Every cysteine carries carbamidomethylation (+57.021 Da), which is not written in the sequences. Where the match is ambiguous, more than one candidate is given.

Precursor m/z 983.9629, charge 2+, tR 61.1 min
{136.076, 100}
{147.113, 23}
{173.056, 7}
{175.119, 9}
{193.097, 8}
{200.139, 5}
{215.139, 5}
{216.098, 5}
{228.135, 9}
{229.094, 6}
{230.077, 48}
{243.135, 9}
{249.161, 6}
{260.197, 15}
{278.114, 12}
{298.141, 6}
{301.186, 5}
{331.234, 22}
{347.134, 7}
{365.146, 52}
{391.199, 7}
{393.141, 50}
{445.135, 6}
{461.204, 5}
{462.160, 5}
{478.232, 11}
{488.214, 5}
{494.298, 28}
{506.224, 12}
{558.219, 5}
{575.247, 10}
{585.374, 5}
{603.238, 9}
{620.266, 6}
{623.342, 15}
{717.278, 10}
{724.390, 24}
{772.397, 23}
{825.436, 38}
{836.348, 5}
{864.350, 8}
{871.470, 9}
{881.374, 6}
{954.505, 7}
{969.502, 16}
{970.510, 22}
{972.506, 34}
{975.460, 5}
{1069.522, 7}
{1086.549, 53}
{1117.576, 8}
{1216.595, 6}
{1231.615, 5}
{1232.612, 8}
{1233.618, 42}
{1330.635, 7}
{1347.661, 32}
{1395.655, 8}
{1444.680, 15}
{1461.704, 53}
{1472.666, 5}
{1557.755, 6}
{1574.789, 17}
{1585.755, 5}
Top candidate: DGGYLNNFNFTTEYAIK (prob. 99%)
Modifications: none
Cleavages seen: 15 of 16
Source protein: Homocitrate synthase (GPY51_18845, A0A6L9JND3)
Species: Photorhabdus laumondii
Precursor neutral mass: 1965.911 Da
Assignments: 136.08 is immonium Y; 147.11 is y1; 173.06 is b2; 200.14 is internal-LN-CO; 228.14 is internal-LN; 229.09 is internal-NN; 230.08 is b3; 260.20 is y2; 278.11 is internal-GGY; 331.23 is y3; 365.15 is a4; 391.20 is internal-YLN; 393.14 is b4; 478.23 is a5; 488.21 is b5-H2O; 494.30 is y4; 506.22 is b5; 603.24 is b6-NH3; 620.27 is b6; 623.34 is y5; 717.28 is b7-NH3; 724.39 is y6; 825.44 is y7; 864.35 is b8-NH3; 881.37 is b8; 972.51 is y8; 975.46 is precursor-NH3^2; 1069.52 is y9-NH3; 1086.55 is y9; 1216.60 is y10-NH3; 1233.62 is y10; 1330.64 is y11-NH3; 1347.66 is y11; 1444.68 is y12-NH3; 1461.70 is y12; 1557.76 is y13-NH3; 1574.79 is y13

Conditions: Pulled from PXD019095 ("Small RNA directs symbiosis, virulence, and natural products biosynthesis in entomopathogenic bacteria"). The origin of the sample is Photorhabdus laumondii. enzyme=trypsin. The instrument in this experiment was Q Exactive.